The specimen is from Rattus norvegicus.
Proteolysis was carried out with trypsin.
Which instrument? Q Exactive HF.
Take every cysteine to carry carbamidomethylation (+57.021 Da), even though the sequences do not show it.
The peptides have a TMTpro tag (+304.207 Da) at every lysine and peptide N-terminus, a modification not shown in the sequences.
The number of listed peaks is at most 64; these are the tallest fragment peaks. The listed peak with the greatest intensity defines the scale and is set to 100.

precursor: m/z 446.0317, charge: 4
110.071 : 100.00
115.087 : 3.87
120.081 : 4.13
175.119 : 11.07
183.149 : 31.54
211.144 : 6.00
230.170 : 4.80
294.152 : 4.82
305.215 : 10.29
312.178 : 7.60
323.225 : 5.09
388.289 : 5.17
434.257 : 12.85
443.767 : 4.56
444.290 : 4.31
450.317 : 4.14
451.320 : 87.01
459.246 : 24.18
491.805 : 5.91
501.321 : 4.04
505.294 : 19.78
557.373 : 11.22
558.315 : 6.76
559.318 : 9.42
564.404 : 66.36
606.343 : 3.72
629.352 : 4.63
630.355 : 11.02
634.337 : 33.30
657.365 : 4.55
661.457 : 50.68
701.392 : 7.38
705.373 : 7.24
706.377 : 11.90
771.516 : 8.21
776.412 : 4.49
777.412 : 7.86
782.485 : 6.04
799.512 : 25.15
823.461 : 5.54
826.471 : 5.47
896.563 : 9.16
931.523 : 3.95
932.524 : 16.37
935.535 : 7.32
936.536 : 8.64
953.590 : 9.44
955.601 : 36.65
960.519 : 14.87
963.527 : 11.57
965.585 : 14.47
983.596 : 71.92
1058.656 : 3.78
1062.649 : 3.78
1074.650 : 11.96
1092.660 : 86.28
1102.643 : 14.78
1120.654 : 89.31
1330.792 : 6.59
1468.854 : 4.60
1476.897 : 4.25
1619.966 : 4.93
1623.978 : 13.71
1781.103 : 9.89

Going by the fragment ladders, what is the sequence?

The precursor appears at m/z 446.0317 with charge 4+; its neutral mass is 1780.098 Da.

y series, read from the C-terminus, starting from water plus a proton (19.018):
y1 451.320: +432.302 = K(+304.21)
y2 564.404: +113.084 = L/I
y3 661.457: +97.053 = P
What remains between the final y ion and the whole peptide (MH+)? 1119.65 = an unread stretch

The b ions, taken from the N-terminus, build up from a proton (1.007):
b 799.512: +798.505 = an unread stretch
b 896.563: +97.051 = P
b 983.596: +87.033 = S
b 1120.654: +137.058 = H
b 1330.792: +210.138 = tentatively L/I + P, order unknown
What remains between the final b ion and the whole peptide (MH+, less water)? 432.30 = K(+304.21)

Result: [798.505]PSHPLK, incomplete where a mass is shown. L = Leu or Ile.

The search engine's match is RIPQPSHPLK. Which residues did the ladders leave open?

- (+304.21)-RIPQ: calculated 798.504, observed 798.505
Whole peptide: calculated 1780.097 Da, measured 1780.098.

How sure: very strong
Peak assignments: Imm-H (110.071) | b7 (1120.654) | y1 (451.320) | a7 (1092.660) | b6 (983.596) | y2 (564.404) | y3 (661.457) | a6 (955.601) | internal-IP-CO (183.149) | b4 (799.512) | b7-H2O (1102.643) | b6-H2O (965.585) | b2-NH3 (557.373) | intact tag (305.215) | prec (1781.103) | b5 (896.563) | a4 (771.516) | b9 (1330.792) | b4-NH3 (782.485) | internal-IP (211.144) | y6 2+ (491.805)
Further peaks fit a co-eluting peptide: EAEAAVFHR (3+, m/z 445.24): y1 (175.119) | y2 (312.178) | y3 (459.246) | b2 (505.294) | y4 (558.315) | y5 (629.352) | b3 (634.337) | b4 (705.373) | b5 (776.412)